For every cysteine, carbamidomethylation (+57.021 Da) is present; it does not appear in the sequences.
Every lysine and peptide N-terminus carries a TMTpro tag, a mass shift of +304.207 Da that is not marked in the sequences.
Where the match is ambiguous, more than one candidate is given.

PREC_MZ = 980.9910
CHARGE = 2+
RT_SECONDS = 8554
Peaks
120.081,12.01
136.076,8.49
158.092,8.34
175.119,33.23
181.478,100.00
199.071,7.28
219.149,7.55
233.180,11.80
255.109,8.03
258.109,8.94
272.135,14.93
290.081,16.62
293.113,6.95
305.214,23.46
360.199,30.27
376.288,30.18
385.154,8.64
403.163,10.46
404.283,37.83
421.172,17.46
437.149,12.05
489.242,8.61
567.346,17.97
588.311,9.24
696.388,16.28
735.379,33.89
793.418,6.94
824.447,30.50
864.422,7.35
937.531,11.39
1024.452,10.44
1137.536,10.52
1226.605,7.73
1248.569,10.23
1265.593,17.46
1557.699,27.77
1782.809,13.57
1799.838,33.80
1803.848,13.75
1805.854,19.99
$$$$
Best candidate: VYEQLCEFVEANR (high, 99%)
Modified residues: only the fixed ones; Mass error: -0.5 ppm; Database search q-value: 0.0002; Order not shown by the fragments: A11-N12
Interpreted peaks:
404.283 b_1
735.379 y_6
175.119 y_1
824.447 b_4
360.199 y_3
376.288 a_1
1557.699 y_12
305.214 cleaved tag
567.346 b_2
421.172 internal YEQ
1265.593 y_10
290.081 internal CE
696.388 b_3
272.135 y_2-NH3
437.149 internal CEF
120.081 immonium F
937.531 b_5
1137.536 y_9
403.163 internal LCE
1024.452 y_8
1248.569 y_10-NH3
588.311 y_5
258.109 internal EQ
385.154 internal LCE-H2O
489.242 y_4
136.076 immonium Y
158.092 y_1-NH3
1226.605 b_7
864.422 y_7
293.113 internal YE

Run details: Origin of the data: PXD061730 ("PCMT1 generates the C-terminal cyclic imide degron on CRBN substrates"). Species listed for the study: Homo sapiens and Mus musculus. Recorded for this sample: run type: fraction series; material: hippocampus; tmt channels: wild type and Crbn knockout mice (4 each); fraction: 10. Proteins were proteolysed with trypsin. Spectra were acquired by HCD fragmentation; the instrument was Orbitrap Eclipse.